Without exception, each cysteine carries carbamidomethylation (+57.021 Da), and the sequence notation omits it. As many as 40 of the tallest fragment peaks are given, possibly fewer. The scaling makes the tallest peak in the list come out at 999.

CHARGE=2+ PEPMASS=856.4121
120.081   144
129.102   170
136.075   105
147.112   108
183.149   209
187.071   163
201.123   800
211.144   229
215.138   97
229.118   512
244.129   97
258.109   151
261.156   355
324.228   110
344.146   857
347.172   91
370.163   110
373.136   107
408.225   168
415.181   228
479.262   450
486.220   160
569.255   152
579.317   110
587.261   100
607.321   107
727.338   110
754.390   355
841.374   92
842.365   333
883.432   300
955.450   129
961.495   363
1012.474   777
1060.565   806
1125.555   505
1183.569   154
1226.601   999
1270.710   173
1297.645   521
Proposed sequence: DLDAATLEEFQAFNK
Estimated probability: 0.99
Lower-ranked matches: none
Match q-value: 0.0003
Fragment matches: 1226.601 (y10), 344.146 (b3), 201.123 (a2), 1012.474 (y8), 1297.645 (y11), 229.118 (b2), 1125.555 (y9), 479.262 (y4), 261.156 (y2), 754.390 (y6), 883.432 (y7), 415.181 (b4), 129.102 (y1-H2O), 408.225 (y3), 187.071 (internal DA), 486.220 (b5), 569.255 (b6-H2O), 258.109 (internal DAA), 120.081 (immonium F), 147.112 (y1), 607.321 (y5), 215.138 (internal TL), 244.129 (y2-NH3), 347.172 (internal FQA)

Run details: Organism: Flavobacterium johnsoniae. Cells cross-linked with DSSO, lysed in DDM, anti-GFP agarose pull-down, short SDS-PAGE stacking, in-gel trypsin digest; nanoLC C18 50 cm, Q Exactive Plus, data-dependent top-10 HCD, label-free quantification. Recorded for this sample: strain: CJ1827 (streptomycin-resistant derivative of ATCC 17061); material: cell lysate; medium: Casitone Yeast Extract (CYE); extract: anti-GFP co-immunoprecipitation after DSSO cross-linking. The protease here was trypsin. Source instrument: Q Exactive Plus. Peaks come from MaxQuant's processed lists, in which most multiply charged fragments are given as 1+.